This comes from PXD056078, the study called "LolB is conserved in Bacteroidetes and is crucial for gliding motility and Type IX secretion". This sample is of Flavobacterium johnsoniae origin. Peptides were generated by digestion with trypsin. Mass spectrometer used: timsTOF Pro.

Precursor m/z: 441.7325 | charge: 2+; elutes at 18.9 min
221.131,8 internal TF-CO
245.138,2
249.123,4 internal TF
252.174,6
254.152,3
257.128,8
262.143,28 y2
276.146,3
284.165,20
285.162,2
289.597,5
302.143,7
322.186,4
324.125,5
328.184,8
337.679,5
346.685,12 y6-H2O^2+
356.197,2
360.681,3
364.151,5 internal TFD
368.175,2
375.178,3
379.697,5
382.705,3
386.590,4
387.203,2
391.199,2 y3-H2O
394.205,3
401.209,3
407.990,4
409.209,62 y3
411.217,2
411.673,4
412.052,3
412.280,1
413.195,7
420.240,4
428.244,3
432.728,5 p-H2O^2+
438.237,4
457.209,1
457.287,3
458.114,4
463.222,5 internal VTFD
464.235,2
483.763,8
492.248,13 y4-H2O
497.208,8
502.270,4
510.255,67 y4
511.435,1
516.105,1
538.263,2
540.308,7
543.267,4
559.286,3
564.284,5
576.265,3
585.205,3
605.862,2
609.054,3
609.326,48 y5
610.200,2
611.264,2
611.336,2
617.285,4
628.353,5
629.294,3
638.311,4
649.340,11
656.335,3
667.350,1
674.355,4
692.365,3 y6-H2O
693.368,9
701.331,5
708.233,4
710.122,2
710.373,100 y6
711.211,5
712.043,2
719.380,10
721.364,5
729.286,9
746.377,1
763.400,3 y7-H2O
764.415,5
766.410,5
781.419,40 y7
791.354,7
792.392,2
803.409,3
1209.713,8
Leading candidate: TATVTFDK, probability 99%
Chemical formula: C39H63N9O14
Cleavages seen: 6 of 7
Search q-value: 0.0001
Precursor neutral mass: 881.450 Da